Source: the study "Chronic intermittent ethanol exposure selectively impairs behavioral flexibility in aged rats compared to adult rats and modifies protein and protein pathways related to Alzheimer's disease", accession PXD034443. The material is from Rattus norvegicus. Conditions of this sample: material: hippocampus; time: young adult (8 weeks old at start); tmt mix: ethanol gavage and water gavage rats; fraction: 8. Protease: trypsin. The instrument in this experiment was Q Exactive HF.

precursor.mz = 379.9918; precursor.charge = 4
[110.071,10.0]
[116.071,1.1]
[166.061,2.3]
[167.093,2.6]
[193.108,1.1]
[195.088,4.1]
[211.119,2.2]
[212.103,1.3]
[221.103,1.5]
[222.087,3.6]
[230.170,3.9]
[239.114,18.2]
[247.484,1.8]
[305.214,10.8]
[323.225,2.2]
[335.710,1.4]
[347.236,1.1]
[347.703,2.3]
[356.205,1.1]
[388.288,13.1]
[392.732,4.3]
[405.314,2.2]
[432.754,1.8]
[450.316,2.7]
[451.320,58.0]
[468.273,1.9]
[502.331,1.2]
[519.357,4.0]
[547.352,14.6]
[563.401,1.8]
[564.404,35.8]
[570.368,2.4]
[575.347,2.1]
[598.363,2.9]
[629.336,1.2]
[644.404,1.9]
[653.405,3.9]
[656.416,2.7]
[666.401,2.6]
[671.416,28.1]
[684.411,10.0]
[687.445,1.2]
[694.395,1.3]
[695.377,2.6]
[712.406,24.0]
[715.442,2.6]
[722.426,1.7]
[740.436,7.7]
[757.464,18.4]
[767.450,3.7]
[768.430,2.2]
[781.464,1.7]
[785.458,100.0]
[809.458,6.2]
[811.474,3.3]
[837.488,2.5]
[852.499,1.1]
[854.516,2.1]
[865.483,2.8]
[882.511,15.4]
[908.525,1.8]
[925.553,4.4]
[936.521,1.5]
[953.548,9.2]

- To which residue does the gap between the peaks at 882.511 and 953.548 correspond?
  The spacing comes out at 71.037. That corresponds to alanine (A), residue mass 71.037.

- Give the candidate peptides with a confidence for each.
  THK[+304.2071]NPALK[+304.2071]
ID confidence: high

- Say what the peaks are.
  m/z 110.071: imm H
m/z 211.119: a2
m/z 212.103: int(NP)
m/z 221.103: b2-H2O
m/z 239.114: b2
m/z 305.214: cleaved tag
m/z 432.754: b5-H2O++
m/z 451.320: y1
m/z 468.273: b6-H2O++
m/z 519.357: int(K[+304.2071]N-CO)
m/z 547.352: int(K[+304.2071]N)
m/z 564.404: y2
m/z 570.368: int(HK[+304.2071])
m/z 644.404: int(K[+304.2071]NP)
m/z 653.405: b3-H2O
m/z 671.416: b3
m/z 684.411: int(HK[+304.2071]N)
m/z 715.442: int(K[+304.2071]NPA)
m/z 757.464: a4
m/z 767.450: b4-H2O
m/z 768.430: b4-NH3
m/z 781.464: int(HK[+304.2071]NP)
m/z 785.458: b4
m/z 854.516: a5
m/z 865.483: b5-NH3
m/z 882.511: b5
m/z 925.553: a6
m/z 936.521: b6-NH3
m/z 953.548: b6

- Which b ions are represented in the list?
  b2, b3, b4, b5 and b6.